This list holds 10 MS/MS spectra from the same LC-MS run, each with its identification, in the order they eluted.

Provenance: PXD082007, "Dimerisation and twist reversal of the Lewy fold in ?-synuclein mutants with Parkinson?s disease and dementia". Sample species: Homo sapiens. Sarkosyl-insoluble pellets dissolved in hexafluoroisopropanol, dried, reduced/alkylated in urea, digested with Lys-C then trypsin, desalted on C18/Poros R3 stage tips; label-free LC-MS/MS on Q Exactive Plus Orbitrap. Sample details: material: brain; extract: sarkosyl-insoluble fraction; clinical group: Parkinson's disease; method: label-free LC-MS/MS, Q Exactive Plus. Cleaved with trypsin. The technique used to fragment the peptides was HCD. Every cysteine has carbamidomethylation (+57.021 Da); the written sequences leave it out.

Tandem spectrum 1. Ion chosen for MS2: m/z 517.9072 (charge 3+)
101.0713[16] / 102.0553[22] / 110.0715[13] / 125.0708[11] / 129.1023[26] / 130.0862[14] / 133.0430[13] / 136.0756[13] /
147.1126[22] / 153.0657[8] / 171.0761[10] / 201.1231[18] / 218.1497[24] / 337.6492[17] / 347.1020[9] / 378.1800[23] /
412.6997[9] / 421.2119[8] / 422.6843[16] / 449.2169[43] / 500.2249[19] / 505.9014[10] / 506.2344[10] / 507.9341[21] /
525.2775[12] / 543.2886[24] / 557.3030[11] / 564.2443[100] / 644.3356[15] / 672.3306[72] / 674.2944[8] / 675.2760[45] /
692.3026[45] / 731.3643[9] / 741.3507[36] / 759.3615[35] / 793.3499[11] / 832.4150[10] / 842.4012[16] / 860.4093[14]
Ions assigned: 147.1126 is y1+ +K, 218.1497 is y2+ +A, 378.1800 is y3+ +C, 449.2169 is y4+ +A, 564.2443 is y5+ +D, 692.3026 is y6+ +Q, 793.3499 is y7+ +T, 543.2886 is b5+, 672.3306 is b6+ +E, 759.3615 is b7+ +S, 860.4093 is b8+ +T, 129.1023 is y1-H2O+, 130.0862 is y1-NH3+, 674.2944 is y6-H2O+, 675.2760 is y6-NH3+, 337.6492 is y6-H2O++, 525.2775 is b5-H2O+, 741.3507 is b7-H2O+, 842.4012 is b8-H2O+, 201.1231 is a2+, 644.3356 is a6+, 731.3643 is a7+, 832.4150 is a8+, 347.1020 is internal DAC, 101.0713 is immonium Q, 102.0553 is immonium E, 133.0430 is immonium C(cam)
Candidate sequences:
  DLRGTESTQDACAK (confident)
Calculated mass: 1550.6995 Da
Bonds covered: 9 of 13
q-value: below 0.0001
Measured neutral mass: 1550.700 Da
Order taken from the database: D1-T5

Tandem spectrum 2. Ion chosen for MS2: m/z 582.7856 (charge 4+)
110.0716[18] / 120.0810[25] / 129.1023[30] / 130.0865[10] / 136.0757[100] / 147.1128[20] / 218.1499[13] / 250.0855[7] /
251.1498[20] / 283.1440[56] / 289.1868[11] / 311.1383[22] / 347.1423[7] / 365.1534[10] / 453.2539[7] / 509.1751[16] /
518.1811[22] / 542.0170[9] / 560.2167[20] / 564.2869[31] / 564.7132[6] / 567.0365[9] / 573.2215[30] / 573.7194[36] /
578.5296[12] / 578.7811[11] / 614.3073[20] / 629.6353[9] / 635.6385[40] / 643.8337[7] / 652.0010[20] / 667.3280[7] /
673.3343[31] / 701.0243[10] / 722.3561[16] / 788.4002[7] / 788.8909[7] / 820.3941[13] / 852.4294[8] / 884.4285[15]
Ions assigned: 147.1128 is y1+ +K, 643.8337 is y10++, 820.3941 is y13++ +SHE, 884.4285 is y14++ +Q, 635.6385 is y15+++ +H, 673.3343 is y16+++ +L, 722.3561 is y17+++ +F, 542.0170 is y17++++, 311.1383 is b2+ +YF, 129.1023 is y1-H2O+, 130.0865 is y1-NH3+, 788.4002 is y13-CH4SO++, 852.4294 is y14-CH4SO++, 283.1440 is a2+, 578.5296 is precursor-NH3++++, 251.1498 is internal LH, 110.0716 is immonium H, 120.0810 is immonium F, 136.0757 is immonium Y, 578.7811 is precursor-NH3++++ iso1
Candidate sequences:
  YFLHQSHEEREHAEKLM(+15.99)K (probable)
Calculated mass: 2327.1117 Da
Bonds covered: 7 of 17
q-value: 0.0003
Measured neutral mass: 2327.113 Da
Order taken from the database: S6-E8, E9-M17

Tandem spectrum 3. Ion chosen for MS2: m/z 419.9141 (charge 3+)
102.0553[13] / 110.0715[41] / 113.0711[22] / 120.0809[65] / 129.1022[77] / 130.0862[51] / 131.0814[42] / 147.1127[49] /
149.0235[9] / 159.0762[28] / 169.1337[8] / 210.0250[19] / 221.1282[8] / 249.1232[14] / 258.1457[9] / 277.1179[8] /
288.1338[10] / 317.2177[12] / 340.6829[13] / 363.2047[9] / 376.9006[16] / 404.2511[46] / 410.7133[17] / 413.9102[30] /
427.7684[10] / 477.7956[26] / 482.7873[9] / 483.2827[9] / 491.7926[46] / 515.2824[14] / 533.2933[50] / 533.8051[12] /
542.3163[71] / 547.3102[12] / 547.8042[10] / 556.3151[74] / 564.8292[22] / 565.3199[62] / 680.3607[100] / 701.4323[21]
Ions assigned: 147.1127 is y1+ +K, 376.9006 is y9+++, 427.7684 is b7++, 491.7926 is b8++ +Q, 556.3151 is b9++ +E, 129.1022 is y1-H2O+, 130.0862 is y1-NH3+, 258.1457 is y2-H2O+, 482.7873 is b8-H2O++, 483.2827 is b8-NH3++, 547.3102 is b9-H2O++, 547.8042 is b9-NH3++, 102.0553 is a1+, 413.9102 is precursor-H2O+++
Candidate sequences:
  ESLRRVLQEK (probable)
Calculated mass: 1256.7201 Da
Bonds covered: 4 of 9
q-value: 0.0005
Measured neutral mass: 1256.720 Da
Order taken from the database: S2-L7

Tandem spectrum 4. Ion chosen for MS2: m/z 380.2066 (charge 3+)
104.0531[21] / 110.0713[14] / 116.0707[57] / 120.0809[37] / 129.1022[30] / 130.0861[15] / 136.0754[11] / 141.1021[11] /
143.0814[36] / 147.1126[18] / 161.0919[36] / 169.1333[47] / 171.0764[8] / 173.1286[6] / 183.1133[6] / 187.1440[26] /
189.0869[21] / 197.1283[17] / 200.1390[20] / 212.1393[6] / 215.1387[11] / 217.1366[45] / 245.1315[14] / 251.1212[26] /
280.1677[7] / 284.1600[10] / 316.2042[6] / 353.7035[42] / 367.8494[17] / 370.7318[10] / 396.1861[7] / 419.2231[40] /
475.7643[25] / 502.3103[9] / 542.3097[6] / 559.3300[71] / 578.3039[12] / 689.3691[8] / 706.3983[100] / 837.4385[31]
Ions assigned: 147.1126 is y1+ +K, 502.3103 is y4+ +QRA, 559.3300 is y5+ +G, 280.1677 is y5++, 706.3983 is y6+ +F, 353.7035 is y6++, 837.4385 is y7+ +M, 419.2231 is y7++, 475.7643 is y8++ +L, 189.0869 is b2+ +ST, 129.1022 is y1-H2O+, 130.0861 is y1-NH3+, 200.1390 is y2-H2O+, 689.3691 is y6-NH3+, 171.0764 is b2-H2O+, 284.1600 is b3-H2O+, 161.0919 is a2+, 187.1440 is internal TL-CO, 197.1283 is internal TL-H2O, 215.1387 is internal TL, 217.1366 is internal LM-CO, 245.1315 is internal LM, 104.0531 is immonium M, 120.0809 is immonium F
Candidate sequences:
  STLMFGQRAK (confident)
Calculated mass: 1137.5965 Da
Bonds covered: 6 of 9
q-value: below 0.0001
Measured neutral mass: 1137.598 Da
Order taken from the database: S1-T2, Q7-A9

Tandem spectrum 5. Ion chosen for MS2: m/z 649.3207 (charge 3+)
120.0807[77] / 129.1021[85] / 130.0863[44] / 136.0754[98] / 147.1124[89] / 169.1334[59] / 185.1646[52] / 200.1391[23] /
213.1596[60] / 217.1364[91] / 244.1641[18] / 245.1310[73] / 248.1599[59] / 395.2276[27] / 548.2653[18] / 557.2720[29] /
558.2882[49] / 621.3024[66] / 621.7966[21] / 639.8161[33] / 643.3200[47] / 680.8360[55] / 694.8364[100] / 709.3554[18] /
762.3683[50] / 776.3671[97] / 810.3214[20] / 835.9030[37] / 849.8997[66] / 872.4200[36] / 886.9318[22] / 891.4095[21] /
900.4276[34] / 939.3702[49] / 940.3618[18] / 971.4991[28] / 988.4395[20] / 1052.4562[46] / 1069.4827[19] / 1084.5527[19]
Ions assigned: 147.1124 is y1+ +K, 248.1599 is y2+ +T, 395.2276 is y3+ +F, 558.2882 is y4+ +Y, 557.2720 is b9++, 621.3024 is b10++ +Q, 694.8364 is b11++ +F, 776.3671 is b12++ +Y, 849.8997 is b13++ +F, 900.4276 is b14++ +T, 129.1021 is y1-H2O+, 130.0863 is y1-NH3+, 548.2653 is b9-H2O++, 643.3200 is precursor-H2O+++, 120.0807 is immonium F, 136.0754 is immonium Y
Candidate sequences:
  RRANQQETEQFYFTK (probable)
Calculated mass: 1944.9442 Da
Bonds covered: 6 of 14
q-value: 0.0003
Measured neutral mass: 1944.940 Da
Order taken from the database: R1-E9

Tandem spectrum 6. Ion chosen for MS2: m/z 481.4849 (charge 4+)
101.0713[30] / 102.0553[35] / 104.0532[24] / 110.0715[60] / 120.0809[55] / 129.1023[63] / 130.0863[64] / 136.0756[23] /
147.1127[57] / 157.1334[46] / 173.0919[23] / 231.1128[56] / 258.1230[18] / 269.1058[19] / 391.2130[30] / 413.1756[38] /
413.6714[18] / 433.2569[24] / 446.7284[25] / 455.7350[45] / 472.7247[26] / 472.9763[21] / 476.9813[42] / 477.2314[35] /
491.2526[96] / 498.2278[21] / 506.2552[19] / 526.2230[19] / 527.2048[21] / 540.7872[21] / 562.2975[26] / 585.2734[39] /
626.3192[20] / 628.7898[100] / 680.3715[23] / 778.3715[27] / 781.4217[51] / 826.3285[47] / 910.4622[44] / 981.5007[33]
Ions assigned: 147.1127 is y1+ +K, 680.3715 is y5+, 781.4217 is y6+ +T, 391.2130 is y6++, 910.4622 is y7+ +E, 455.7350 is y7++, 981.5007 is y8+ +A, 491.2526 is y8++, 540.7872 is y9++ +V, 626.3192 is y11++ +GN, 506.2552 is y13+++ +HQ, 129.1023 is y1-H2O+, 130.0863 is y1-NH3+, 562.2975 is y4-NH3+, 446.7284 is y7-H2O++, 258.1230 is b2-H2O+, 526.2230 is b4-H2O+, 527.2048 is b4-NH3+, 826.3285 is b7-NH3+, 413.1756 is b7-H2O++, 413.6714 is b7-NH3++, 498.2278 is b9-H2O++, 101.0713 is a1+, 476.9813 is precursor-H2O++++, 477.2314 is precursor-NH3++++, 269.1058 is internal MH, 102.0553 is immonium E, 104.0532 is immonium M, 110.0715 is immonium H, 120.0809 is immonium F
Candidate sequences:
  QFMHQGNVAETTRFEK (confident)
Calculated mass: 1921.9105 Da
Bonds covered: 8 of 15
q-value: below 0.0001
Measured neutral mass: 1921.910 Da
Order taken from the database: Q1-M3, H4-Q5, G6-N7, T12-E15

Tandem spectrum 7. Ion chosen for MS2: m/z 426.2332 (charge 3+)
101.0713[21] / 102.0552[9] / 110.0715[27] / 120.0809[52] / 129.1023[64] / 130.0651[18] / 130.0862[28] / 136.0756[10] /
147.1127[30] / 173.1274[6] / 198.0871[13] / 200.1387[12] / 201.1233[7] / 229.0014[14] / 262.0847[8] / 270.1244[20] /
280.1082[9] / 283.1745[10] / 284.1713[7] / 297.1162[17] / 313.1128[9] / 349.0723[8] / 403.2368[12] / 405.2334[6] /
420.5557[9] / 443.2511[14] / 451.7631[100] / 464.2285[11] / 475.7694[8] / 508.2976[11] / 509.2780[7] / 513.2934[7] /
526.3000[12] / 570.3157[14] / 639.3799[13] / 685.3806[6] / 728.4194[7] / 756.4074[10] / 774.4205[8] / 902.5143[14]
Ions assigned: 147.1127 is y1+ +K, 403.2368 is y7++, 902.5143 is y8+ +P, 451.7631 is y8++, 262.0847 is b2+ +M(+15.99)N, 129.1023 is y1-H2O+, 130.0862 is y1-NH3+, 200.1387 is y2-H2O+, 201.1233 is y2-NH3+, 443.2511 is y8-NH3++, 198.0871 is b2-CH4SO+, 420.5557 is precursor-NH3+++, 685.3806 is internal PFRIGN, 120.0809 is immonium F
Candidate sequences:
  M(+15.99)NIPFRIGNAK (probable)
Calculated mass: 1275.6758 Da
Bonds covered: 4 of 10
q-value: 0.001
Measured neutral mass: 1275.678 Da
Order taken from the database: M1-N2, F5-A10

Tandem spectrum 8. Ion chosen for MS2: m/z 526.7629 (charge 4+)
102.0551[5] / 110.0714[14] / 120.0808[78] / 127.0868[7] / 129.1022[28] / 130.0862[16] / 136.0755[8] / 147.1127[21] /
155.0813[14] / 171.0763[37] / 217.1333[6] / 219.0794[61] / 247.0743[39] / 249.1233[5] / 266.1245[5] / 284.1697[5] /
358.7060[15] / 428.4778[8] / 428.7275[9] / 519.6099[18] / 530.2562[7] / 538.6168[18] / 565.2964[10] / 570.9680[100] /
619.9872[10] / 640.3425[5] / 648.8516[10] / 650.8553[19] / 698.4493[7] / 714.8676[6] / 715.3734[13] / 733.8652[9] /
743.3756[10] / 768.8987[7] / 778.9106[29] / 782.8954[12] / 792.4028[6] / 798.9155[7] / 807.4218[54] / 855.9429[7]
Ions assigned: 147.1127 is y1+ +K, 358.7060 is y7++, 648.8516 is y12++, 778.9106 is y14++ +PY, 519.6099 is y14+++, 807.4218 is y15++ +G, 538.6168 is y15+++, 855.9429 is y16++ +P, 570.9680 is y16+++, 428.4778 is y16++++, 619.9872 is y17+++ +F, 247.0743 is b2+ +DM, 129.1022 is y1-H2O+, 130.0862 is y1-NH3+, 640.3425 is y12-NH3++, 798.9155 is y15-NH3++, 219.0794 is a2+, 127.0868 is internal PG-CO, 155.0813 is internal PG, 102.0551 is immonium E, 120.0808 is immonium F, 136.0755 is immonium Y, 428.7275 is y16++++ iso1
Candidate sequences:
  DMFPGPYPRTPEERAAAAK (probable)
Calculated mass: 2103.0208 Da
Bonds covered: 7 of 18
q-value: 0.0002
Measured neutral mass: 2103.022 Da
Order taken from the database: D1-M2, P6-Y7, P8-E12, E13-A18

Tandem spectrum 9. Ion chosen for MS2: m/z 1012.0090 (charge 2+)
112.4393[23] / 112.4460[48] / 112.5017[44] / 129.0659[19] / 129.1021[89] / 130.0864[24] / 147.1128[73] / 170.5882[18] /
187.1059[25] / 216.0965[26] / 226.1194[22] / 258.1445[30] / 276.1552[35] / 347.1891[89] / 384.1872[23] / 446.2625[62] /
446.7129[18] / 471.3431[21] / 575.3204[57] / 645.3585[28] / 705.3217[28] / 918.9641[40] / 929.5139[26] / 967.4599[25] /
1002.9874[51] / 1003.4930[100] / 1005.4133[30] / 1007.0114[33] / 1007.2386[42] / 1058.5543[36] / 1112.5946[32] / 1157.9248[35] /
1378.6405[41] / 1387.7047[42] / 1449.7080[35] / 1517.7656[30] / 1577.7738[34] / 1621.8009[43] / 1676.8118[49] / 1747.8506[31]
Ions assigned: 147.1128 is y1+ +K, 276.1552 is y2+ +E, 347.1891 is y3+ +A, 446.2625 is y4+ +V, 645.3585 is y6+ +AQ, 929.5139 is y8+ +RQ, 1058.5543 is y9+ +E, 1387.7047 is y12+ +SEI, 1621.8009 is y14+ +SF, 918.9641 is y16++ +SQ, 187.1059 is b2+ +VS, 1378.6405 is b12+, 1449.7080 is b13+ +A, 1577.7738 is b14+ +Q, 1676.8118 is b15+ +V, 1747.8506 is b16+ +A, 129.1021 is y1-H2O+, 130.0864 is y1-NH3+, 258.1445 is y2-H2O+, 1517.7656 is y13-NH3+, 384.1872 is b4-H2O+, 705.3217 is b7-H2O+, 1002.9874 is precursor-H2O++, 1003.4930 is precursor-NH3++, 216.0965 is internal SQ
Candidate sequences:
  VSSQSFSEIERQAQVAEK (confident)
Calculated mass: 2022.0018 Da
Bonds covered: 11 of 17
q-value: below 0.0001
Measured neutral mass: 2022.003 Da
Order taken from the database: V1-S2, S3-Q4, S5-F6, S7-I9, R11-Q12

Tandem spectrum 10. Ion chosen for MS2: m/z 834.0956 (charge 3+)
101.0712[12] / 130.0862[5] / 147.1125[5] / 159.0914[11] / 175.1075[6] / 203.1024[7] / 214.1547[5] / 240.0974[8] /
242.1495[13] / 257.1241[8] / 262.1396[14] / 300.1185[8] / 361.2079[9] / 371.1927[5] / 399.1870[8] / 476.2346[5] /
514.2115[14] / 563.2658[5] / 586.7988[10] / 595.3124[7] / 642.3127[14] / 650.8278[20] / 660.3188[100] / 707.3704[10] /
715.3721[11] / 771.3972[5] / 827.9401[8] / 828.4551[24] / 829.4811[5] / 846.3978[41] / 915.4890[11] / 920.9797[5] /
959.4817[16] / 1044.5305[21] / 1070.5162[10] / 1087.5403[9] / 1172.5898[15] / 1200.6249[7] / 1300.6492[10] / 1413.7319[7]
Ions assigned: 147.1125 is y1+ +K, 262.1396 is y2+ +D, 361.2079 is y3+ +V, 476.2346 is y4+ +D, 563.2658 is y5+ +S, 660.3188 is y6+ +P, 846.3978 is y7+ +W, 959.4817 is y8+ +L, 1087.5403 is y9+ +Q, 1200.6249 is y10+ +L, 203.1024 is b2+ +TT, 715.3721 is b7+, 828.4551 is b8+ +L, 915.4890 is b9+ +S, 1044.5305 is b10+ +E, 1172.5898 is b11+ +Q, 586.7988 is b11++, 1300.6492 is b12+ +Q, 650.8278 is b12++, 1413.7319 is b13+ +L, 707.3704 is b13++, 771.3972 is b14++ +Q, 827.9401 is b15++ +L, 920.9797 is b16++ +W, 130.0862 is y1-NH3+, 642.3127 is y6-H2O+, 175.1075 is a2+, 214.1547 is internal QL-CO, 242.1495 is internal QL, 257.1241 is internal QQ, 300.1185 is internal PSD, 399.1870 is internal PSDV, 514.2115 is internal PSDVD, 101.0712 is immonium Q, 159.0914 is immonium W
Candidate sequences:
  TTGARVELSEQQLQLWPSDVDK (confident)
Calculated mass: 2499.2605 Da
Bonds covered: 16 of 21
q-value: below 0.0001
Measured neutral mass: 2499.265 Da
Order taken from the database: G3-E7